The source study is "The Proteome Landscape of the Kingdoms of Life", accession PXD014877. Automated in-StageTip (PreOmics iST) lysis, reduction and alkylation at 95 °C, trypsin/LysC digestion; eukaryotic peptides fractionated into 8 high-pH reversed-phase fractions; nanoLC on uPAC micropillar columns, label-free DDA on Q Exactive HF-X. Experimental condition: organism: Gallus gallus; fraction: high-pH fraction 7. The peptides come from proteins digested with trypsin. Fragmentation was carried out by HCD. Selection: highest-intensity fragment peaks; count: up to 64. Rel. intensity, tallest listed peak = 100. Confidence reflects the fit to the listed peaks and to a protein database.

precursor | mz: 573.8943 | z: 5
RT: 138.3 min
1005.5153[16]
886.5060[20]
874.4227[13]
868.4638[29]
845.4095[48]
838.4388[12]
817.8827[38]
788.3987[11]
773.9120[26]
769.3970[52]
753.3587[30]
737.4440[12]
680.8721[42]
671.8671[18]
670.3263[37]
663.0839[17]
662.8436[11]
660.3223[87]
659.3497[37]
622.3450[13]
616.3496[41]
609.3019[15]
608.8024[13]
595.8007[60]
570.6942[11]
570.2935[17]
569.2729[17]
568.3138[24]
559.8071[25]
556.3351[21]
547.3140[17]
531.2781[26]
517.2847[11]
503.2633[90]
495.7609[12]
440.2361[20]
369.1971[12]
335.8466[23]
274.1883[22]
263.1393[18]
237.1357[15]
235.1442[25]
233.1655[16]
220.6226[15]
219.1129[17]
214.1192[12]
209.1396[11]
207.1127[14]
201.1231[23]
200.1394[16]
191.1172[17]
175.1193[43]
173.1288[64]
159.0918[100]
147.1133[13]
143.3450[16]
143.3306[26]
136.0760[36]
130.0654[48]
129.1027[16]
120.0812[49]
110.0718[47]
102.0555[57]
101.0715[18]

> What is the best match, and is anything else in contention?
SLQHRPSPSAEEWELIHVVTEAH[Carbamidomethyl]R
ID confidence: 0.90

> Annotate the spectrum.
159.09  imm W
503.26  y_8(2+)
660.32  b_12(2+)
173.13  a_2
595.80  b_11(2+)
102.06  imm E
769.40  y_6
110.07  imm H
175.12  y_1
680.87  y_11(2+)
616.35  y_10(2+)
817.88  b_14(2+)
670.33  y_5
753.36  b_13(2+)
868.46  y_7
531.28  b_10(2+)
773.91  y_12(2+)
559.81  y_9(2+)
201.12  b_2
335.85  y_8(3+)
440.24  y_3
671.87  y_11-18(2+)
101.07  imm Q
569.27  y_4
570.29  prec-18(5+)
1005.52  y_8
237.14  int(HV)
220.62  y_3(2+)
874.42  b_15(2+)
622.35  b_5
369.20  y_2
495.76  b_9(2+)
838.44  y_13(2+)
209.14  int(HV-28)

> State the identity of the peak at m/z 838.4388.
m/z: 838.4388 | Ion: y_13(2+) | Description: the last 13 residues (EWELIHVVTEAHR), charge 2+

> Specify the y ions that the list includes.
y1, y2, y3, y4, y5, y6, y7, y8, y9, y10, y11, y12 and y13.